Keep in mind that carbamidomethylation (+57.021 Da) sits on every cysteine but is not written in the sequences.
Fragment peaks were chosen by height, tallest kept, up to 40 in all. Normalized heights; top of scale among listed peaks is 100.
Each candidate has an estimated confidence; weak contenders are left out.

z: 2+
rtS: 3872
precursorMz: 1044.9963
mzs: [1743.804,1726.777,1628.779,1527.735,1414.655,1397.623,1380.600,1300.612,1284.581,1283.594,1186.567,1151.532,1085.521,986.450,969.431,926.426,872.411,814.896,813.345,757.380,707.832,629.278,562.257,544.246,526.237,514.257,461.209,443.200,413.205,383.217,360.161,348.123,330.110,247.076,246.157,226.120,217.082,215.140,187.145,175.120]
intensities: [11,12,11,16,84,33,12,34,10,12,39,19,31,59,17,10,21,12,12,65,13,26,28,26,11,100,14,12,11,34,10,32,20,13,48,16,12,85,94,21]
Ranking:
- TLMDTINNTVNDKDMHGR(me) (prob. 65%)
- another sequence or form (prob. 35%)
Interpreted peaks: 187.145 a2; 215.140 b2; 217.082 internal DT; 246.157 y2; 247.076 internal MD; 348.123 internal MDT; 360.161 internal LMD; 383.217 y3; 443.200 b4-H2O; 461.209 b4; 514.257 y4; 544.246 b5-H2O; 562.257 b5; 707.832 y12++; 757.380 y6; 814.896 y14++; 872.411 y7; 969.431 y8-NH3; 986.450 y8; 1085.521 y9; 1186.567 y10; 1283.594 y11-NH3; 1300.612 y11; 1397.623 y12-NH3; 1414.655 y12; 1527.735 y13; 1628.779 y14; 1726.777 y15-NH3; 1743.804 y15

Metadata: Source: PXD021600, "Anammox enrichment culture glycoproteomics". Organisms in this study: Candidatus Kuenenia stuttgartensis and Candidatus Brocadia sapporoensis. The sample: material: enrichment culture biomass. Proteolytic enzyme: trypsin. The spectra come from Q Exactive, and fragmentation was by HCD.